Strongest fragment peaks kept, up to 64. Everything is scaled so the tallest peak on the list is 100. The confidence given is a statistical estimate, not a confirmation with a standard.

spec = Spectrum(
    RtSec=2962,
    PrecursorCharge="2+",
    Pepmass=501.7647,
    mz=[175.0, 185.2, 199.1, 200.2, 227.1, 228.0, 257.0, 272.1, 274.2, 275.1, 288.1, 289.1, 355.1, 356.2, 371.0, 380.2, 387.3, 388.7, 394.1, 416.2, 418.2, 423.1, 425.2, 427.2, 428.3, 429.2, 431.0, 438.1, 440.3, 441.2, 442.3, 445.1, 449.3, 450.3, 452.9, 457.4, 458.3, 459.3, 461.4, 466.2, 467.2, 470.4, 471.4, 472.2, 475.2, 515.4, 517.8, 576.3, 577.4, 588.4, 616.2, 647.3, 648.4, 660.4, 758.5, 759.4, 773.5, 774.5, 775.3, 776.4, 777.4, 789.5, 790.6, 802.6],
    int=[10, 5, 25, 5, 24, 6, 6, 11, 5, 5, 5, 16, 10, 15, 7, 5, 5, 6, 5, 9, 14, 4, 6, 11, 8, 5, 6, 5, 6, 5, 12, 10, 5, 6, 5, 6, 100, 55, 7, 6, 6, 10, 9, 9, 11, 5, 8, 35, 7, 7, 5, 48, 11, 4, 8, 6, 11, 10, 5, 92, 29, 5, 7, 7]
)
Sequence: ILEASAENR, probability 0.99
Molecular formula: C41H71N13O16
Monoisotopic mass: 1001.5142 Da
Cleavages seen: 7 of 8
Order not fixed by the main ion series: S5-A6
Ions assigned: y1 175.0, a2 199.1, b2 227.1, y2-NH3 272.1, y2 289.1, b3 356.2, y3 418.2, b4 427.2, y8²⁺ 445.1, y5 576.3, y5 iso1 577.4, y6 647.3, y6 iso1 648.4, y7 776.4, y7 iso1 777.4

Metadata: Species in the dataset: Triticum aestivum and [Pennisetum] glaucum subsp. monodii. Sample details: extract: total protein, SDS-PAGE pre-fractionated, in-gel tryptic digest. Proteolysis: trypsin. The instrument was LTQ Orbitrap Elite, and the fragmentation method was CID. Fragments were measured at unit resolution, so match them within 0.5 m/z.